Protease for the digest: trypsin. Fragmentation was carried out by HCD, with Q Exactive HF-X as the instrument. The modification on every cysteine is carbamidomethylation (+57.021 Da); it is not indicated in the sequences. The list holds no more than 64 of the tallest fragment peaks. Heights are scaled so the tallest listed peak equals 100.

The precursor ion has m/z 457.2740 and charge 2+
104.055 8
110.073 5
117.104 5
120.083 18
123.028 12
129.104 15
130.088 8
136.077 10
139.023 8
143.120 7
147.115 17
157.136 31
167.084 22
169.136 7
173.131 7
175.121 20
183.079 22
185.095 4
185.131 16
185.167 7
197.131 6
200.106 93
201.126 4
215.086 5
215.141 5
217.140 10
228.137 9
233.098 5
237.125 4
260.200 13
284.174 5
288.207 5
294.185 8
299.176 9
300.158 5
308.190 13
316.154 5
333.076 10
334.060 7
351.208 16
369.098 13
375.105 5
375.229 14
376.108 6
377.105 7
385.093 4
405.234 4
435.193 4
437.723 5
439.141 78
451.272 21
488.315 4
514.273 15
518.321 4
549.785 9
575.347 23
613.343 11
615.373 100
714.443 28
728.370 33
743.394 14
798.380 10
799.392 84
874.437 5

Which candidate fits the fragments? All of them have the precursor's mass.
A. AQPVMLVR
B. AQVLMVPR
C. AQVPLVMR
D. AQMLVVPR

C, peptide AQVPLVMR. Matches among the b and y ions: 4 for A, 6 for B, 8 for C and 3 for D.

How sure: very high
Fragment annotation: 104.055 -> immonium M; 175.121 -> y1; 183.079 -> b2-NH3; 200.106 -> b2; 299.176 -> b3; 308.190 -> y5^2; 405.234 -> y3; 518.321 -> y4; 615.373 -> y5; 714.443 -> y6
Probably co-isolated: IADVYGFK [z=2] - 147.115 -> y1; 185.131 -> b2; 294.185 -> y2; 300.158 -> b3; 351.208 -> y3; 514.273 -> y4; 613.343 -> y5; 728.370 -> y6